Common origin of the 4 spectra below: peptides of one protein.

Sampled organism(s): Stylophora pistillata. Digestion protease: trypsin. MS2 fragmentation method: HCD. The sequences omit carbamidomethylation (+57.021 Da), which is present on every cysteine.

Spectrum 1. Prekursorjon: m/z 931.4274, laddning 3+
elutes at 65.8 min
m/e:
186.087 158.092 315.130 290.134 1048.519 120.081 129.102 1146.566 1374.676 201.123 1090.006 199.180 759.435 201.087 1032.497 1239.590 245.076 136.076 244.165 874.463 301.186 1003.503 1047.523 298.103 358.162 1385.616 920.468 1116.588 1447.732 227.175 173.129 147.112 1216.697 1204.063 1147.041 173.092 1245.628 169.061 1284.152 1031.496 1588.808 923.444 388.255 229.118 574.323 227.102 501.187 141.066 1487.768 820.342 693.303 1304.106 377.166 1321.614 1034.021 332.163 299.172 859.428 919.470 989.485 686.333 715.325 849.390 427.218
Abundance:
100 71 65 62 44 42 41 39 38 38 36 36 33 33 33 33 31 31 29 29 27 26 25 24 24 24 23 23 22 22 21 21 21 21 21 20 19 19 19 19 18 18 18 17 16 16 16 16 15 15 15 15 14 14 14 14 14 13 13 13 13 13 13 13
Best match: NAEADLDSMQETIEELEDGKADLQK
Confidence: 99%
Peak identities: 147.11: y1 | 388.26: y3 | 574.32: y5 | 759.44: y7 | 874.46: y8 | 1003.50: y9 | 1116.59: y10 | 1245.63: y11 | 1374.68: y12 | 1487.77: y13 | 1588.81: y14 | 859.43: y15++ | 1032.50: y18++ | 1090.01: y19++ | 1204.06: y21++ | 1239.59: y22++ | 1304.11: y23++ | 186.09: b2 | 315.13: b3 | 501.19: b5 | 129.10: y1-H2O | 169.06: b2-NH3 | 298.10: b3-NH3 | 158.09: a2 | 173.09: int(AE-CO) | 201.09: int(AE) | 201.12: int(DL-CO) | 229.12: int(DL) | 245.08: int(ED) | 358.16: int(LED)

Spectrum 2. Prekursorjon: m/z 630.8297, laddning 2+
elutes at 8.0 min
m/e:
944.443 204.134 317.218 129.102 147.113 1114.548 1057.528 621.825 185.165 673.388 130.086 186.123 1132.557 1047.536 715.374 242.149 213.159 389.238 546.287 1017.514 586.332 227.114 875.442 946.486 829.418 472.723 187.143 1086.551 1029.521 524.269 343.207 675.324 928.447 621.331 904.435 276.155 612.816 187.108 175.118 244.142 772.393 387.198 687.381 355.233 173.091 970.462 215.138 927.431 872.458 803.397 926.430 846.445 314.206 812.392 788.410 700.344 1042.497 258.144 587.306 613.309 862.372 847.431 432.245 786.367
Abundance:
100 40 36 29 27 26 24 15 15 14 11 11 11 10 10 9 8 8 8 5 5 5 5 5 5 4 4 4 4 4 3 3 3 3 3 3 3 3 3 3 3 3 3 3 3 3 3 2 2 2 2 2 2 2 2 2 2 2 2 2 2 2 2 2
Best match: SRLTQEGGDLGK
Confidence: 99%
Peak identities: 147.11: y1 | 204.13: y2 | 317.22: y3 | 432.25: y4 | 546.29: y6 | 675.32: y7 | 803.40: y8 | 904.44: y9 | 1017.51: y10 | 244.14: b2 | 586.33: b5 | 715.37: b6 | 772.39: b7 | 829.42: b8 | 944.44: b9 | 472.72: b9++ | 1057.53: b10 | 1114.55: b11 | 129.10: y1-H2O | 130.09: y1-NH3 | 186.12: y2-H2O | 187.11: y2-NH3 | 786.37: y8-NH3 | 227.11: b2-NH3 | 812.39: b8-NH3 | 926.43: b9-H2O | 687.38: a6 | 1086.55: a11 | 621.83: precursor-H2O++ | 187.14: int(LT-CO) | 215.14: int(LT) | 927.43: b9-H2O iso1
Probably mixed in: VLTASDPAEKTK (2+, m/z 630.35): 213.16: b2 | 314.21: b3 | 587.31: b6 | 673.39: y6 | 788.41: y7 | 875.44: y8 | 946.49: y9 | 1047.54: y10

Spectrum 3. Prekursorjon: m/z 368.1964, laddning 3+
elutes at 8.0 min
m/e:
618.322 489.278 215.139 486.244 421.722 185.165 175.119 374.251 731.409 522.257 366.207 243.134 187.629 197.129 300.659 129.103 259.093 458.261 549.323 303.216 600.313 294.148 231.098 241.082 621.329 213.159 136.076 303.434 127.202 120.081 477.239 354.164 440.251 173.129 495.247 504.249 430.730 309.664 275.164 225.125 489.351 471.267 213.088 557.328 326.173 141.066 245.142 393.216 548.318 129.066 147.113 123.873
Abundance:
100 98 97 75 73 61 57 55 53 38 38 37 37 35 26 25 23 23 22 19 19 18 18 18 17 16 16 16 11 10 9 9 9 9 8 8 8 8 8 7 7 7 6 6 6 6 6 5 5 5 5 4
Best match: LEELEDAKR
Confidence: 99%
Peak identities: 175.12: y1 | 303.22: y2 | 374.25: y3 | 187.63: y3++ | 489.28: y4 | 245.14: y4++ | 618.32: y5 | 309.66: y5++ | 731.41: y6 | 366.21: y6++ | 430.73: y7++ | 495.25: y8++ | 243.13: b2 | 471.27: y4-H2O | 600.31: y5-H2O | 300.66: y5-H2O++ | 421.72: y7-H2O++ | 486.24: y8-H2O++ | 225.13: b2-H2O | 354.16: b3-H2O | 215.14: a2 | 231.10: int(EE-CO) | 241.08: int(EE-H2O) | 259.09: int(EE)

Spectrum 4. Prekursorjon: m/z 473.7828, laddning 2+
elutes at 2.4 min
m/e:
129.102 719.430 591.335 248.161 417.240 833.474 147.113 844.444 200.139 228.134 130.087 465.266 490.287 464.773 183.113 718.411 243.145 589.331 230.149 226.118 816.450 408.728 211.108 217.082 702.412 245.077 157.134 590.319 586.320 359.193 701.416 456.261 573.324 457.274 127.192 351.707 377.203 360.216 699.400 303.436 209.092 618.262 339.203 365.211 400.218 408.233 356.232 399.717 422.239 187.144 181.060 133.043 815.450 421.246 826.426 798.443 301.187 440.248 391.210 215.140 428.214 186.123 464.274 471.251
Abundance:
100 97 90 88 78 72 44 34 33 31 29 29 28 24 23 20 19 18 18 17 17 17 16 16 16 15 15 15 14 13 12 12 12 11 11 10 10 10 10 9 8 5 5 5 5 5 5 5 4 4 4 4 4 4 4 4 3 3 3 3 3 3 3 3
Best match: INKTLETK
Confidence: 99%
Peak identities: 147.11: y1 | 248.16: y2 | 377.20: y3 | 490.29: y4 | 591.34: y5 | 719.43: y6 | 360.22: y6++ | 833.47: y7 | 417.24: y7++ | 228.13: b2 | 356.23: b3 | 457.27: b4 | 699.40: b6 | 129.10: y1-H2O | 130.09: y1-NH3 | 230.15: y2-H2O | 359.19: y3-H2O | 573.32: y5-H2O | 701.42: y6-H2O | 351.71: y6-NH3++ | 816.45: y7-NH3 | 408.23: y7-H2O++ | 408.73: y7-NH3++ | 211.11: b2-NH3 | 339.20: b3-NH3 | 440.25: b4-NH3 | 200.14: a2 | 464.77: precursor-H2O++ | 465.27: precursor-NH3++ | 187.14: int(TL-CO) | 215.14: int(TL) | 243.15: int(NK)

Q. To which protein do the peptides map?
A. Myosin heavy chain, striated muscle (AWC38_SpisGene5058, A0A2B4SM05).